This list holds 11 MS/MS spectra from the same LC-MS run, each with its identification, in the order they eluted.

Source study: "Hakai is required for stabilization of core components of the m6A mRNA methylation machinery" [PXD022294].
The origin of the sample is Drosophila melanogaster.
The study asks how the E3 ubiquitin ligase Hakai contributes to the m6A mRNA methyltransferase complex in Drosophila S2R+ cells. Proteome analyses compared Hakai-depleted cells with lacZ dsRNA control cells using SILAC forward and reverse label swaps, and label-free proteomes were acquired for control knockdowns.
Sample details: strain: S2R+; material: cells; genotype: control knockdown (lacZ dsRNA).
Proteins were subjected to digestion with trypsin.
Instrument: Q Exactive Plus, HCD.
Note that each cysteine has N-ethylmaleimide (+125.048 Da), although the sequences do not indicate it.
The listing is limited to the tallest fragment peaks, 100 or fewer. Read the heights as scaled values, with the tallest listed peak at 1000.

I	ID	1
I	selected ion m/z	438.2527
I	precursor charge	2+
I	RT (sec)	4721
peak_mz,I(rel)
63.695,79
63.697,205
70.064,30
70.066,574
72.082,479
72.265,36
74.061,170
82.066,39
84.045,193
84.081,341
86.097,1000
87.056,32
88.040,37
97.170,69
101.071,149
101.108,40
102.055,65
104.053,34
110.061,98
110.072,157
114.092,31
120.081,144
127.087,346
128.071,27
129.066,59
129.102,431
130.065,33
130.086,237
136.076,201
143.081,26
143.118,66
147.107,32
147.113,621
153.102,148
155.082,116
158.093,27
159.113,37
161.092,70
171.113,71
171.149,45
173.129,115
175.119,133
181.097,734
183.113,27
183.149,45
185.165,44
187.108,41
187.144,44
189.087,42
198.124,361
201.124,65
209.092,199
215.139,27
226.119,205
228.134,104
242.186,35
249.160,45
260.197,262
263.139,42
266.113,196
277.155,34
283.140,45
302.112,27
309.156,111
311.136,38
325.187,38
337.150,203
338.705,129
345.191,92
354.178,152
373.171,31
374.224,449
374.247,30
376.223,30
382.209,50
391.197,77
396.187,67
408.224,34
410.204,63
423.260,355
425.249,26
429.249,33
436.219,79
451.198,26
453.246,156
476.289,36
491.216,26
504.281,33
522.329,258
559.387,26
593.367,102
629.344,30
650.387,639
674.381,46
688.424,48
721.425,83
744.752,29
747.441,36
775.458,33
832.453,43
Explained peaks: y(1) (147.113); y(2) (260.197); y(3) (423.260); y(4) (522.329); y(5) (593.367); y(6) (650.387); y(7) (721.425); b(1) (155.082); b(2) (226.119); b(3) (283.140); b(4) (354.178); b(5) (453.246); y(1)-H2O (129.102); y(1)-NH3 (130.086); y(2)-H2O (242.186); b(2)-NH3 (209.092); b(3)-NH3 (266.113); b(4)-NH3 (337.150); b(5)-NH3 (436.219); a(1) (127.087); a(2) (198.124); a(5) (425.249); prec-H2O 2+ (429.249); int. AG (129.066); int. AV-CO (143.118); int. AV (171.113); int. GAV (228.134); int. YL-CO (249.160); int. VY (263.139); int. YL (277.155); int. VYL (376.223); int. GAVY (391.197); immonium V (72.082); immonium Q-NH3 (84.045); immonium K-NH3 (84.081); immonium L/I (86.097); immonium Q (101.071); immonium K (101.108); immonium Y (136.076)
Candidate peptides:
  [Delta:H(2)C(2)]-QAGAVYLK 0.90
Theoretical neutral mass: 874.4913 Da
Precursor error: -0.5 ppm
Intensity explained: 61%
From protein: GH01576p (msk, Q86NK4)
Location: 56-63

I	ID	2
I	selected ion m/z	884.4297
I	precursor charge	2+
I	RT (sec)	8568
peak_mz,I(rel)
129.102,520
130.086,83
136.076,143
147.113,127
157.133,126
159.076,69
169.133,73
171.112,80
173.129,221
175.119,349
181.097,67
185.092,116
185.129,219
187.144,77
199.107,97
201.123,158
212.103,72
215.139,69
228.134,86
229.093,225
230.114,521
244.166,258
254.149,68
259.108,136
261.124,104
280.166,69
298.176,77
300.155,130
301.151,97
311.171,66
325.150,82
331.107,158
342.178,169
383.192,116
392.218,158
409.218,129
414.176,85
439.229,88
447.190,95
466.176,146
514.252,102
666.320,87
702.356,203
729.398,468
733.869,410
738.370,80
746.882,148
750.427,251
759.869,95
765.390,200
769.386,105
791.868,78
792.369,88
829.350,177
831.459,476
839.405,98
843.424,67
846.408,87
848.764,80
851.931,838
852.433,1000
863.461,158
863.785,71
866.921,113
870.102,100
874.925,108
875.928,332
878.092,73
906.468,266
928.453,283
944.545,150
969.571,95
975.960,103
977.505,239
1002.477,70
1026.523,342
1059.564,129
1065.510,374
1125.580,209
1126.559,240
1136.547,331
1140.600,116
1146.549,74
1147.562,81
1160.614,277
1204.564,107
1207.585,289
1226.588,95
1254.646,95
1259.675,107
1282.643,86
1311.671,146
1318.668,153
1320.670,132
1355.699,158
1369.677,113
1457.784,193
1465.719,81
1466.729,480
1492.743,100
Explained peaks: y(1) (175.119); y(3) (409.218); y(5) (666.320); y(6) (765.390); y(7) (928.453); y(8) (1065.510); y(9) (1136.547); y(10) (1207.585); y(11) (1320.670); y(13) 2+ (791.868); b(2) (185.129); b(3) (300.155); b(4) (447.190); b(8) (839.405); b(9) (1002.477); y(13)-CH4SO 2+ (759.869); b(4)-CH4SO (383.192); a(2) (157.133); prec-CH4SO 2+ (851.931); prec-H2O 2+ (874.925); immonium Y (136.076); y(13) 2+ 13C (792.369); prec-CH4SO 2+ 13C (852.433)
Candidate peptides:
  ALDM[Oxidation]LAAHYVQEAYR selected as M+1 0.99
Elemental formula: C78H119N21O24S
Theoretical neutral mass: 1765.8458 Da
Intensity explained: 31%
From protein: Ctr9, isoform A (Ctr9, Q7K0X3)
Location: 85-99

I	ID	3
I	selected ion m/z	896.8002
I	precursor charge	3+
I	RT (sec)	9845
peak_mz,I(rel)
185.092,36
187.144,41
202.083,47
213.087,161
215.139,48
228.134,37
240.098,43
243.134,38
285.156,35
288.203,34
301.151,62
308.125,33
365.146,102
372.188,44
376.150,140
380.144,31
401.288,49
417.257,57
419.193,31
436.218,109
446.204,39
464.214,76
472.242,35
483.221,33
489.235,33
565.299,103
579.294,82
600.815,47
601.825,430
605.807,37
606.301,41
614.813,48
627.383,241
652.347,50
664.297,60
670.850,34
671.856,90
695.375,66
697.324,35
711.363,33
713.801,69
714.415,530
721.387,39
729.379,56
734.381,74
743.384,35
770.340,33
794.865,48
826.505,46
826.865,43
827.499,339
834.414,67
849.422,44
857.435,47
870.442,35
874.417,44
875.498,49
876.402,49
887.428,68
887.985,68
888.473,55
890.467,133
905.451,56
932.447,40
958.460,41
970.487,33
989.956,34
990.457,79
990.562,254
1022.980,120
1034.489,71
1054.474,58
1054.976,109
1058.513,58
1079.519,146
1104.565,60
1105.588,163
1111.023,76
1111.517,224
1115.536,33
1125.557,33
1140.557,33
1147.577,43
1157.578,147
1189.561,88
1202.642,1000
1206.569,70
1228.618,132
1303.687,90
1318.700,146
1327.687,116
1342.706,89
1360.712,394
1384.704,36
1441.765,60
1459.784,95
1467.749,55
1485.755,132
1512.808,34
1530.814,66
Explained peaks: y(2) (288.203); y(3) (401.288); y(5) (627.383); y(6) (714.415); y(7) (827.499); y(8) (990.562); y(9) (1105.588); y(10) (1202.642); y(10) 2+ (601.825); y(11) (1303.687); y(11) 2+ (652.347); y(12) (1360.712); y(13) (1459.784); y(14) (1530.814); b(4) (472.242); b(7) (729.379); b(8) (857.435); b(10) (1058.513); b(11) (1157.578); b(11) 2+ (579.294); b(12) (1228.618); b(12) 2+ (614.813); b(13) (1327.687); b(14) (1384.704); b(15) (1485.755); b(15) 2+ (743.384); b(17) 2+ (849.422); y(12)-H2O (1342.706); y(12)-H2O 2+ (671.856); y(13)-H2O (1441.765); y(13)-H2O 2+ (721.387); y(14)-H2O (1512.808); b(7)-H2O (711.363); b(11)-NH3 (1140.557); b(12)-H2O 2+ (605.807); b(12)-NH3 2+ (606.301); b(15)-H2O (1467.749); b(15)-H2O 2+ (734.381); prec-H2O 3+ (890.467); int. SP (185.092); int. SN (202.083); int. PD (213.087); int. EI-CO (215.139); int. VQ (228.134); int. EI (243.134); int. NVA (285.156); int. KDG (301.151); int. SNVA (372.188); int. PDY (376.150); int. PDYI (489.235)
Candidate peptides:
  LDKDGTVQSNVAVGTPDYISPEILR selected as M+1 0.99
Elemental formula: C117H191N31O41
Theoretical neutral mass: 2686.3814 Da
Intensity explained: 66%
From protein: Serine/threonine-protein kinase Genghis Khan (gek, Q9W1B0)
Location: 249-273

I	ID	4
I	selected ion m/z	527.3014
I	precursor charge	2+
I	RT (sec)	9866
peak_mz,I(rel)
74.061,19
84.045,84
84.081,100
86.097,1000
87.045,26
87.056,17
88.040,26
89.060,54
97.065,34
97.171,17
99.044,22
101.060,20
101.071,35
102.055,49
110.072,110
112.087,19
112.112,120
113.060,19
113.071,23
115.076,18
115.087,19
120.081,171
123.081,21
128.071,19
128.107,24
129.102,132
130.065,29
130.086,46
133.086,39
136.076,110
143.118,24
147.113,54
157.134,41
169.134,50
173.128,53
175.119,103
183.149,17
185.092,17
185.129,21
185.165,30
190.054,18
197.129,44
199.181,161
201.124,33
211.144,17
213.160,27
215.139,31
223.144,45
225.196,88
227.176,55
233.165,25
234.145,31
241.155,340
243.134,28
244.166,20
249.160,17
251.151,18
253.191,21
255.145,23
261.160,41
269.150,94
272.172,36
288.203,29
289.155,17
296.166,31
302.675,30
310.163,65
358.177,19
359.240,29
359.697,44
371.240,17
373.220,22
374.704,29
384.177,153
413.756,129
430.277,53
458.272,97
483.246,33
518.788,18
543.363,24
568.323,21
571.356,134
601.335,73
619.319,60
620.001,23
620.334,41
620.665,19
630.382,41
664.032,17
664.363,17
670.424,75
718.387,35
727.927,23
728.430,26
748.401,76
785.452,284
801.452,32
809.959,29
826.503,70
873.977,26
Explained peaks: y(1) (175.119); y(2) (272.172); y(3) (371.240); y(4) (458.272); y(5) (571.356); y(6) (670.424); y(7) (785.452); b(2) (269.150); b(3) (384.177); b(4) (483.246); y(2)-NH3 (255.145); a(1) (128.071); a(2) (241.155); prec-NH3 2+ (518.788); int. VP-CO (169.134); int. IS-CO (173.128); int. VI-CO (185.165); int. VP (197.129); int. IS (201.124); int. VI (213.160); immonium E-H2O (84.045); immonium L/I (86.097); immonium D (88.040); immonium E (102.055); immonium R-NH3 (112.087)
Candidate peptides:
  [Delta:H(2)C(2)]-EIDVISVPR 0.90
Theoretical neutral mass: 1052.5866 Da
Precursor error: +1.6 ppm
Intensity explained: 47%
From protein: Kinesin-like protein Klp10A (Klp10A, Q960Z0)
Location: 297-305

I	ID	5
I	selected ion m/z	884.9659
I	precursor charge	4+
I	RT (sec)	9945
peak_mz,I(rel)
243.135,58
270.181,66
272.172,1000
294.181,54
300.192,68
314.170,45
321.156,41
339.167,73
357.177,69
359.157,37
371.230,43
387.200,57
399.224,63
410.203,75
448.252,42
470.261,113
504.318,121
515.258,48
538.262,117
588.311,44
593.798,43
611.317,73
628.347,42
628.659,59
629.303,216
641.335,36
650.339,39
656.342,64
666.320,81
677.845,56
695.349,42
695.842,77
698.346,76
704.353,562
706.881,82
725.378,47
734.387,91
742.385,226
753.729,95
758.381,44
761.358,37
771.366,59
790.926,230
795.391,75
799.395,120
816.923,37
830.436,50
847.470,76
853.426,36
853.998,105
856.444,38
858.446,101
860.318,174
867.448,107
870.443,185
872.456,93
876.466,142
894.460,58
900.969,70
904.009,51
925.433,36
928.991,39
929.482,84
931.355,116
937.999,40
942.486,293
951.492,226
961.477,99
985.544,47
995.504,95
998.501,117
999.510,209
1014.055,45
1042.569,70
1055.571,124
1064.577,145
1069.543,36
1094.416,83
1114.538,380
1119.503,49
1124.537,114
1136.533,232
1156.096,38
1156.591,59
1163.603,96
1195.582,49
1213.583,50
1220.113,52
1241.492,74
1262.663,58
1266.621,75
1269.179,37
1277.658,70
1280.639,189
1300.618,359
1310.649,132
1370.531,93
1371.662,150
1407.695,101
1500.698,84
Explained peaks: y(2) (272.172); y(3) (387.200); y(4) (515.258); y(5) (629.303); y(6) (742.385); y(7) (870.443); y(8) (998.501); y(9) (1069.543); y(11) (1213.583); y(12) (1310.649); y(13) (1407.695); y(13) 2+ (704.353); b(15) 2+ (790.926); b(16) 2+ (847.470); b(17) 2+ (904.009); b(18) 2+ (985.544); b(19) 2+ (1014.055); b(20) 2+ (1064.577); b(25) 2+ (1269.179); y(7)-NH3 (853.426); y(11)-H2O (1195.582); y(13)-H2O 2+ (695.349); y(13)-NH3 2+ (695.842); b(20)-H2O 2+ (1055.571); int. PPSG (339.167); int. PPSGA (410.203); int. PPSGAQ (538.262); y(8) 13C (999.510)
Candidate peptides:
  LIPAPPTHSDVLTHTLIYGTPPSGAQQLNQDPR selected as M+2 0.99
Elemental formula: C157H248N44O49
Theoretical neutral mass: 3533.8267 Da
Intensity explained: 39%
From protein: cGMP-dependent protein kinase, isozyme 2 forms cD4/T1/T3A/T3B (for, Q03043)
Location: 242-274

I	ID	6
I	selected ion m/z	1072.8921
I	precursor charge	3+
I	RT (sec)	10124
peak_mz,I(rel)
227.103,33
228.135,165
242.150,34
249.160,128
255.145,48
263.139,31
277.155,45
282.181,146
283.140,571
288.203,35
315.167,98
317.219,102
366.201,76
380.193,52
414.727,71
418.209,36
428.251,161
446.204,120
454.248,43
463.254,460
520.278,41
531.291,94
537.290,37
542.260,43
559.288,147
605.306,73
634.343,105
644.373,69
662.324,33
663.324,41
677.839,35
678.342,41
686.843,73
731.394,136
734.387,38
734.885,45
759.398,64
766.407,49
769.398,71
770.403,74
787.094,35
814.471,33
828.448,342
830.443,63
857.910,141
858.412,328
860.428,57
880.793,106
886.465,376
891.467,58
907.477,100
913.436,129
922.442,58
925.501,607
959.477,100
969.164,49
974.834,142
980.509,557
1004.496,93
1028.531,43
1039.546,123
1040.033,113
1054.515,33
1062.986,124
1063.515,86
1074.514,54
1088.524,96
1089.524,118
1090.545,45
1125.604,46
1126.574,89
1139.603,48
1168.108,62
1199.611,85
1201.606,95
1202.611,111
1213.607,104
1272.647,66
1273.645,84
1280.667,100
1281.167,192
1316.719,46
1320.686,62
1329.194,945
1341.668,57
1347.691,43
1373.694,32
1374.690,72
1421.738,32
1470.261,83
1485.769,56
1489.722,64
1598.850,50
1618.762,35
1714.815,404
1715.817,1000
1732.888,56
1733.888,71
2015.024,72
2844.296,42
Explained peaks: y(4) (537.290); y(5) (634.343); y(6) (731.394); y(6) 2+ (366.201); y(7) (828.448); y(7) 2+ (414.727); y(8) (925.501); y(8) 2+ (463.254); y(9) (1039.546); y(9) 2+ (520.278); y(10) (1126.574); y(11) (1213.607); y(12) (1341.668); y(21) 2+ (1139.603); y(22) 2+ (1168.108); y(24) 2+ (1280.667); y(25) 2+ (1329.194); y(27) 2+ (1421.738); y(28) 2+ (1470.261); y(28) 3+ (980.509); b(2) (277.155); b(5) (559.288); y(25)-NH3 2+ (1320.686); b(5)-NH3 (542.260); a(2) (249.160); a(5) (531.291); int. PGQ (283.140); int. LNS (315.167); int. PGQP (380.193); int. LNSL (428.251); int. PGQPPQ (605.306); y(24) 2+ 13C (1281.167)
Candidate peptides:
  YIPGQPPQGPTPTLNSLLQSSNPPPPPQHR selected as M+1 0.99
Elemental formula: C144H223N41O43
Theoretical neutral mass: 3214.6523 Da
Intensity explained: 47%

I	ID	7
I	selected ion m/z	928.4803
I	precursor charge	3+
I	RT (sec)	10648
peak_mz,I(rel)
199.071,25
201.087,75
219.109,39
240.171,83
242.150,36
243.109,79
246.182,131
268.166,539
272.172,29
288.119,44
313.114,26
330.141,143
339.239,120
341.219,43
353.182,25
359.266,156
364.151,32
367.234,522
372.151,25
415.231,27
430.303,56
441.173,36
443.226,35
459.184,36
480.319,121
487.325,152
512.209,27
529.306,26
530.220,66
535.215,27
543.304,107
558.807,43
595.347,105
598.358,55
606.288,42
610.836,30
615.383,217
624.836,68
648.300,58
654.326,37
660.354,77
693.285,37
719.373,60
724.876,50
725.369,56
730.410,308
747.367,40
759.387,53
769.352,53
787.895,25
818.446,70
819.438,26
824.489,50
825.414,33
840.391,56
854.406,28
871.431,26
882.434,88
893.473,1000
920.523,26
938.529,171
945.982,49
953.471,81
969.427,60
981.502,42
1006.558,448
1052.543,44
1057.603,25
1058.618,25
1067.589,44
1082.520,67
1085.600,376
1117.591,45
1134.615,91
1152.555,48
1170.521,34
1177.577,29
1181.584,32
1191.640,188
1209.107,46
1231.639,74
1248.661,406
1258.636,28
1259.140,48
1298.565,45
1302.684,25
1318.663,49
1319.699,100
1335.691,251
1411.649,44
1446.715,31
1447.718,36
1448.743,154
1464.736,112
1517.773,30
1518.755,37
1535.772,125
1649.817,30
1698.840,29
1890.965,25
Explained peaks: y(2) (246.182); y(3) (359.266); y(4) (430.303); y(5) (487.325); y(6) (615.383); y(7) (730.410); y(8) (893.473); y(9) (1006.558); y(10) (1134.615); y(11) (1191.640); y(13) (1335.691); y(14) (1464.736); y(16) (1698.840); y(21) 2+ (1152.555); y(22) 2+ (1209.107); y(23) 2+ (1258.636); b(3) (268.166); b(4) (367.234); b(5) (480.319); b(6) (595.347); b(8) (824.489); b(9) (938.529); b(10) (1085.600); b(10) 2+ (543.304); b(11) (1248.661); b(11) 2+ (624.836); b(12) (1319.699); b(12) 2+ (660.354); b(13) (1448.743); b(13) 2+ (724.876); b(14) (1535.772); b(16) (1649.817); b(16) 2+ (825.414); b(18) (1890.965); b(18) 2+ (945.982); b(22) 2+ (1177.577); y(6)-NH3 (598.358); y(10)-NH3 (1117.591); y(10)-H2O 2+ (558.807); y(13)-NH3 (1318.663); y(14)-H2O (1446.715); y(14)-NH3 (1447.718); b(9)-H2O (920.523); b(10)-H2O (1067.589); b(11)-NH3 (1231.639); b(12)-NH3 (1302.684); b(14)-H2O (1517.773); b(14)-NH3 (1518.755); b(14)-H2O 2+ (759.387); b(15)-H2O 2+ (787.895); a(3) (240.171); a(4) (339.239); a(10) (1057.603); int. AE (201.087); int. QI (242.150); int. GGQ (243.109); int. AES (288.119); int. SGGQ (330.141); int. GALV (341.219); int. YAE (364.151); int. DQGA (372.151); y(23) 2+ 13C (1259.140)
Candidate peptides:
  [Delta:H(2)C(2)]-AGIVLDKTNFYAESGGQIYDQGALVK 0.90
Theoretical neutral mass: 2782.4178 Da
Precursor error: +0.5 ppm
Intensity explained: 83%

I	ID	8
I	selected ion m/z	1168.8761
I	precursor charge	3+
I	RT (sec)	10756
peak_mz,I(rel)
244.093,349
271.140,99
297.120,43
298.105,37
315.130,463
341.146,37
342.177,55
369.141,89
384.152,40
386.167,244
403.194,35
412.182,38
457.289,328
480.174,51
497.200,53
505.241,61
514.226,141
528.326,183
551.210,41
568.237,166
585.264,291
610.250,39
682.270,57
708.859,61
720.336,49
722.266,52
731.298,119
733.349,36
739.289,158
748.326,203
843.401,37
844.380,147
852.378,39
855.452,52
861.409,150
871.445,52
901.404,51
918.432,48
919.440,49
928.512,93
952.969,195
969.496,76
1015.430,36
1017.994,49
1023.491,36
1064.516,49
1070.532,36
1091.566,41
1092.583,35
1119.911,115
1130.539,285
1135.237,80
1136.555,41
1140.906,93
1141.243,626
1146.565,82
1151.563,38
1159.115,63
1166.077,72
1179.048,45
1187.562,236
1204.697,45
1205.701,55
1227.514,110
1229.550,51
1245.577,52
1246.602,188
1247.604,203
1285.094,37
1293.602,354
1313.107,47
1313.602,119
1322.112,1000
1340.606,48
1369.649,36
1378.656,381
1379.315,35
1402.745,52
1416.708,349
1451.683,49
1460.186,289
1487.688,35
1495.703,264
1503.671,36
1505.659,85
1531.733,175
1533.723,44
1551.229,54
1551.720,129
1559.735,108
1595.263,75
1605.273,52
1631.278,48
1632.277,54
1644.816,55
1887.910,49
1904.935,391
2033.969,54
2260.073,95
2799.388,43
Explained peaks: y(4) (457.289); y(5) (528.326); y(7) (855.452); y(8) (969.496); y(10) (1246.602); y(12) (1416.708); y(12) 2+ (708.859); y(13) (1531.733); y(14) (1644.816); y(16) (1904.935); y(16) 2+ (952.969); y(17) (2033.969); y(19) (2260.073); y(19) 2+ (1130.539); y(20) 2+ (1187.562); y(22) 2+ (1293.602); y(23) 2+ (1322.112); y(24) 2+ (1378.656); y(25) 2+ (1460.186); y(26) 2+ (1495.703); y(27) 2+ (1559.735); y(28) 2+ (1595.263); b(2) (244.093); b(3) (315.130); b(4) (386.167); b(5) (514.226); b(6) (585.264); b(7) (748.326); b(8) (861.409); b(9) (918.432); y(16)-NH3 (1887.910); y(20)-NH3 2+ (1179.048); y(22)-NH3 2+ (1285.094); y(23)-H2O 2+ (1313.107); y(23)-NH3 2+ (1313.602); y(24)-H2O 2+ (1369.649); y(25)-NH3 2+ (1451.683); y(27)-NH3 2+ (1551.229); b(3)-H2O (297.120); b(3)-NH3 (298.105); b(4)-NH3 (369.141); b(5)-NH3 (497.200); b(6)-NH3 (568.237); b(7)-NH3 (731.298); b(8)-H2O (843.401); b(8)-NH3 (844.380); b(9)-NH3 (901.404); a(7) (720.336); int. AAQ (271.140); int. NPE (341.146); int. AAQA (342.177); int. GPDN (384.152); int. INYN (505.241); int. PDNPEE (682.270); b(9) 13C (919.440); y(10) 13C (1247.604); y(27)-NH3 2+ 13C (1551.720)
Candidate peptides:
  NEAAQAYIGPDNPEEPYLDGINYNCVAPGKR selected as M+1 0.99
Elemental formula: C153H227N41O52S
Theoretical neutral mass: 3502.6099 Da
Intensity explained: 75%
From protein: Structural maintenance of chromosomes protein (SMC1, Q9VCD8)
Location: 1104-1134

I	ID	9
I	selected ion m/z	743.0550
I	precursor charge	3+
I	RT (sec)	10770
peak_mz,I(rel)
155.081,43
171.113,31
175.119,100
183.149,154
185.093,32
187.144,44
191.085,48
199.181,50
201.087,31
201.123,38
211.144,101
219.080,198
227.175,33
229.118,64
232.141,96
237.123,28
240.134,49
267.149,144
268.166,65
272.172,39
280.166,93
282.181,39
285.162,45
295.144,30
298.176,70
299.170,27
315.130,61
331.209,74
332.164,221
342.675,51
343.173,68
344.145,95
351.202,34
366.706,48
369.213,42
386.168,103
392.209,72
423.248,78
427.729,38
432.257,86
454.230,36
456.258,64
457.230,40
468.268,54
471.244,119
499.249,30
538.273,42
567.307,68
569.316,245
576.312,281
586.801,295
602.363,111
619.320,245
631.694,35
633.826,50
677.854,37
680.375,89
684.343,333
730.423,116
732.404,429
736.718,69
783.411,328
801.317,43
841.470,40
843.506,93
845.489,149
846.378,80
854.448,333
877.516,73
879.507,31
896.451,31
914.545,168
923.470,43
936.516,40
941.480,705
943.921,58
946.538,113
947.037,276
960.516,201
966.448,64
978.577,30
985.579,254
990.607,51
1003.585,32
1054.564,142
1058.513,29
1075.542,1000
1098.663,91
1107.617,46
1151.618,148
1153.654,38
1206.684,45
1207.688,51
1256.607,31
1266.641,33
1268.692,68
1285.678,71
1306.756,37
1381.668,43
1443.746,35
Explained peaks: y(1) (175.119); y(2) (232.141); y(3) (331.209); y(4) (468.268); y(5) (569.316); y(5) 2+ (285.162); y(6) (684.343); y(6) 2+ (342.675); y(7) (783.411); y(7) 2+ (392.209); y(8) (854.448); y(8) 2+ (427.729); y(9) (941.480); y(9) 2+ (471.244); y(10) (1054.564); y(11) (1151.618); y(11) 2+ (576.312); y(12) (1266.641); y(12) 2+ (633.826); y(13) (1381.668); b(3) (343.173); b(4) (456.258); b(5) (619.320); b(6) (732.404); b(6) 2+ (366.706); b(7) (845.489); b(7) 2+ (423.248); b(8) (960.516); b(9) (1075.542); b(9) 2+ (538.273); b(10) 2+ (586.801); b(11) (1285.678); b(13) (1443.746); y(9)-H2O (923.470); y(11)-H2O 2+ (567.307); b(9)-NH3 (1058.513); b(12)-H2O 2+ (677.854); prec-H2O 3+ (736.718); int. AV (171.113); int. PL-CO (183.149); int. LL-CO (199.181); int. LS (201.123); int. PL (211.144); int. LL (227.175); int. DI (229.118); int. PLS-H2O (280.166); int. PLS (298.176); int. LDD (344.145); int. PLSA (369.213); int. LLDD (457.230)
Candidate peptides:
  RADIYLLDDPLSAVDTHVGR selected as M+1 0.99
Elemental formula: C97H156N28O32
Theoretical neutral mass: 2225.1440 Da
Intensity explained: 66%
From protein: Multidrug resistance protein 4 (Mrp4, Q9VGM1)
Location: 564-583

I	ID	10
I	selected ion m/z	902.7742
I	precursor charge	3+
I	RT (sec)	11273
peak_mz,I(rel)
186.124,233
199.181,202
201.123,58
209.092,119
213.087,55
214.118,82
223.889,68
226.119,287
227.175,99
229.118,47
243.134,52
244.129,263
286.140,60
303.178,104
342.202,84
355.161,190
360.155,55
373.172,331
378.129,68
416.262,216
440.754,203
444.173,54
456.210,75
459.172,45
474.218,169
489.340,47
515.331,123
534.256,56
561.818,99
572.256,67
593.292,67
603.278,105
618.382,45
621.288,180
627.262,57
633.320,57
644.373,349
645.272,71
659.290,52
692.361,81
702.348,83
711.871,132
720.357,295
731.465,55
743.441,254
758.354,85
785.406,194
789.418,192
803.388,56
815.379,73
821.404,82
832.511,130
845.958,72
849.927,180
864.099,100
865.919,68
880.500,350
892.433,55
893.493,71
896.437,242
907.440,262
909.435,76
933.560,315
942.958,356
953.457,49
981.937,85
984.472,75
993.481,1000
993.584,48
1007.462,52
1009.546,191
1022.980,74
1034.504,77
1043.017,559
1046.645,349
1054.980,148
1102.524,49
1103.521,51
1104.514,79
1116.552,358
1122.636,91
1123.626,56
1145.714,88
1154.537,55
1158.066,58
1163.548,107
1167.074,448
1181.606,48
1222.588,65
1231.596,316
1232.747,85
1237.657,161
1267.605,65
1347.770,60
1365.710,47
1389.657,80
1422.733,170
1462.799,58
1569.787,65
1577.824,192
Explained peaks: y(2) (303.178); y(3) (416.262); y(4) (515.331); y(5) (644.373); y(6) (743.441); y(7) (880.500); y(7) 2+ (440.754); y(8) (1009.546); y(9) (1122.636); y(9) 2+ (561.818); y(10) (1237.657); y(11) (1365.710); y(12) (1422.733); y(12) 2+ (711.871); y(13) 2+ (785.406); y(14) 2+ (849.927); y(15) 2+ (907.440); y(16) 2+ (942.958); y(17) 2+ (993.481); y(18) 2+ (1043.017); y(19) 2+ (1116.552); y(20) 2+ (1167.074); y(21) 2+ (1231.596); y(22) 3+ (864.099); b(2) (244.129); b(3) (373.172); b(4) (474.218); b(5) (621.288); b(6) (720.357); b(7) (821.404); b(8) (892.433); b(9) (1007.462); b(17) 2+ (981.937); y(17)-H2O 2+ (984.472); y(18)-NH3 2+ (1034.504); y(20)-H2O 2+ (1158.066); y(21)-H2O 2+ (1222.588); b(2)-H2O (226.119); b(3)-H2O (355.161); b(4)-H2O (456.210); b(5)-H2O (603.278); b(6)-H2O (702.348); b(7)-H2O (803.388); a(5) (593.292); a(6) (692.361); prec-H2O 3+ (896.437); int. VT (201.123); int. DL (229.118); int. LE (243.134); int. EVL (342.202)
Candidate peptides:
  DKETFVTADEFGQDLEHVEVLQR selected as M+1 0.99
Elemental formula: C118H181N31O42
Theoretical neutral mass: 2704.2980 Da
Intensity explained: 68%
From protein: Spectrin alpha chain (alpha-Spec, P13395)
Location: 170-192

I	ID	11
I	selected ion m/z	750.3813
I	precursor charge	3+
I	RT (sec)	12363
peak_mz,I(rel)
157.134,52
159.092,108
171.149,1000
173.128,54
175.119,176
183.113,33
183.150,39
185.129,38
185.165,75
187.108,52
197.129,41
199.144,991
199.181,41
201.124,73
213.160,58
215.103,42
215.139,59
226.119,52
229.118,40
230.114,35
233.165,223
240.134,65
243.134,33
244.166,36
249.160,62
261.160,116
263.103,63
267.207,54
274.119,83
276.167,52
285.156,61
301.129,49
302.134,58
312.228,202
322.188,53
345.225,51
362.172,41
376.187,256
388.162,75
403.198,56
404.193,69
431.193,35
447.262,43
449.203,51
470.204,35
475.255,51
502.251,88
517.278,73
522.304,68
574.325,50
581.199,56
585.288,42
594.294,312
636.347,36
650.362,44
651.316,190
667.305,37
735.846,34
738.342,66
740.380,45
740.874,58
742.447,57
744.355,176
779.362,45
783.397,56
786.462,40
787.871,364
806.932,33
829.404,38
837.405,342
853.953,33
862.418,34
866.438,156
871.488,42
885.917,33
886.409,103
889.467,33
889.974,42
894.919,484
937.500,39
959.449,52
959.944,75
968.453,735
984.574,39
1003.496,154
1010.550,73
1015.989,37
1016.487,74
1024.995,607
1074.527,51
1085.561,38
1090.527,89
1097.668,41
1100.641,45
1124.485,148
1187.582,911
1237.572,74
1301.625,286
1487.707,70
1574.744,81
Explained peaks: y(1) (175.119); y(2) (322.188); y(4) (522.304); y(5) (650.362); y(7) (866.438); y(8) (1003.496); y(8) 2+ (502.251); y(9) (1090.527); y(10) (1187.582); y(10) 2+ (594.294); y(11) (1301.625); y(11) 2+ (651.316); y(12) (1487.707); y(12) 2+ (744.355); y(13) (1574.744); y(13) 2+ (787.871); y(14) 2+ (837.405); y(15) 2+ (894.919); y(16) 2+ (968.453); y(17) 2+ (1024.995); y(18) 2+ (1074.527); b(2) (199.144); b(3) (312.228); b(5) (574.325); y(10)-H2O 2+ (585.288); y(12)-NH3 2+ (735.846); y(13)-NH3 2+ (779.362); y(15)-H2O 2+ (885.917); y(15)-NH3 2+ (886.409); y(16)-H2O 2+ (959.449); y(16)-NH3 2+ (959.944); y(17)-H2O 2+ (1015.989); y(17)-NH3 2+ (1016.487); a(2) (171.149); int. SI-CO (173.128); int. SI-H2O (183.113); int. VI-CO (185.165); int. VS (187.108); int. SI (201.124); int. VI (213.160); int. DV (215.103); int. TQ (230.114); int. IF-CO (233.165); int. IF (261.160); int. FD (263.103); int. SW (274.119); int. WN (301.129); int. DVS (302.134); int. FDV (362.172); int. IFD (376.187); int. SWN (388.162); int. FDVS (449.203); int. VIFD (475.255); immonium W (159.092)
Candidate peptides:
  VVIFDVSWNPSHDTQSIFR selected as M+2 0.99
Elemental formula: C103H151N27O30
Theoretical neutral mass: 2246.1120 Da
Intensity explained: 81%
From protein: Transcriptional regulator ATRX homolog (XNP, Q9GQN5)
Location: 1012-1030